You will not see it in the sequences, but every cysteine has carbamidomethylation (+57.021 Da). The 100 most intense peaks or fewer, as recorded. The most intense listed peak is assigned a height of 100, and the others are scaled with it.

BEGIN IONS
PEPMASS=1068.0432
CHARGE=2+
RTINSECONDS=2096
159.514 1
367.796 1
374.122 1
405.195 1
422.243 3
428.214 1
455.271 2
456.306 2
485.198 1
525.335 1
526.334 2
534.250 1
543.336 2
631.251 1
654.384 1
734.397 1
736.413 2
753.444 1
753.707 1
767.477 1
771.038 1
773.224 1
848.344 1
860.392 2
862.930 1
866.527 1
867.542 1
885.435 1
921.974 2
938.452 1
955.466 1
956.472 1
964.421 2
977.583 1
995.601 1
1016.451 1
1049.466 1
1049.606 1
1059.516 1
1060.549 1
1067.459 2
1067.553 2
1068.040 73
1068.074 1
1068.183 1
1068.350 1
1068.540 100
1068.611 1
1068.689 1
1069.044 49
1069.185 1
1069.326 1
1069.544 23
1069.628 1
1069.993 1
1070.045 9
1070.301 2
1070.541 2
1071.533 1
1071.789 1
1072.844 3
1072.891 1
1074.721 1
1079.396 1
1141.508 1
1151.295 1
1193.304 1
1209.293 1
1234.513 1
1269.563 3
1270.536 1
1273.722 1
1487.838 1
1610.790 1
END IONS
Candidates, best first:
1. ILGQIELVQQQHVEDEEK (prob. 90%)
Modifications: none; Molecular formula: C92H151N25O33; Theoretical neutral mass: 2134.0906 Da; Error: -8.8 ppm; Intensity explained: 27%; Bonds covered: 6 of 17; Residues the ladder does not order: I1-I5, Q10-D15, E16-K18
Ion assignments: 405.195: y3, 428.214: internal-GQIE, 525.335: b5, 631.251: y5-H2O, 654.384: b6, 767.477: b7, 866.527: b8, 921.974: b16-NH3 2+, 977.583: b9-NH3, 1059.516: p-NH3 2+, 1068.040: p 2+, 1141.508: y9, 1269.563: y10, 1610.790: y13

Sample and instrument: The sample: organism: Macaca fascicularis; material: sperm. Enzyme used for proteolysis: trypsin. Measured on timsTOF Pro.